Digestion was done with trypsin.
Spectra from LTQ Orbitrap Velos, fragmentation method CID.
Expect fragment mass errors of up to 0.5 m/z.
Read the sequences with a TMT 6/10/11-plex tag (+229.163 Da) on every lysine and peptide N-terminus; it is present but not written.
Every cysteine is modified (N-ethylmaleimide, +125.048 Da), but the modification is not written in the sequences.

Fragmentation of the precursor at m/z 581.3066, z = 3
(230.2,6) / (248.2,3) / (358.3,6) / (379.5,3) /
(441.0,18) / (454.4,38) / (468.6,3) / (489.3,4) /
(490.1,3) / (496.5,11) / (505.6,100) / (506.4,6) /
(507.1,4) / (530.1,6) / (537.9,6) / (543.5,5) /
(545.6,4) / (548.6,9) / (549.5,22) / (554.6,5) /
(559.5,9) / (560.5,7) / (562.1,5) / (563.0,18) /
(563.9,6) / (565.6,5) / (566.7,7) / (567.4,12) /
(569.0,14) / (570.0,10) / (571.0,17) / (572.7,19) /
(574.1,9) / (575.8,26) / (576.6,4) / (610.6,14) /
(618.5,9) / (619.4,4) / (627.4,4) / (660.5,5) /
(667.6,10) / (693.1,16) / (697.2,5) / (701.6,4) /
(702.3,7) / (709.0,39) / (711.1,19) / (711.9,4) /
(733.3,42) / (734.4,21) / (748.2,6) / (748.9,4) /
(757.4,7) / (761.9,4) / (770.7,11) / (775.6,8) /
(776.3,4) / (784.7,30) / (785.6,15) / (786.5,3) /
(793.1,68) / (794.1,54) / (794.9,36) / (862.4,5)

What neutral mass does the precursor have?
The value is 1740.898 Da, the product of (m/z − 1.00728) and 3.

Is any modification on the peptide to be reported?
No.

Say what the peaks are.
441.0: y5(2+); 505.6: y6(2+); 563.0: y7(2+); 627.4: y8(2+); 693.1: y9(2+); 358.3: b1; 489.3: b2; 733.3: b4; 862.4: b5; 610.6: b6(2+); 667.6: b7(2+); 711.1: b8(2+); 784.7: b9(2+); 496.5: y6-H2O(2+); 775.6: b9-H2O(2+); 618.5: b3 or y8-H2O(2+); 734.4: b4+i

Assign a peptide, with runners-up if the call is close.
QMEDEKNSFR [99%]

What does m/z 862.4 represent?
m/z 862.4, ion b5, the first 5 residues (QMEDE), charge 1+.

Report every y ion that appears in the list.
y5, y6, y7, y8 and y9.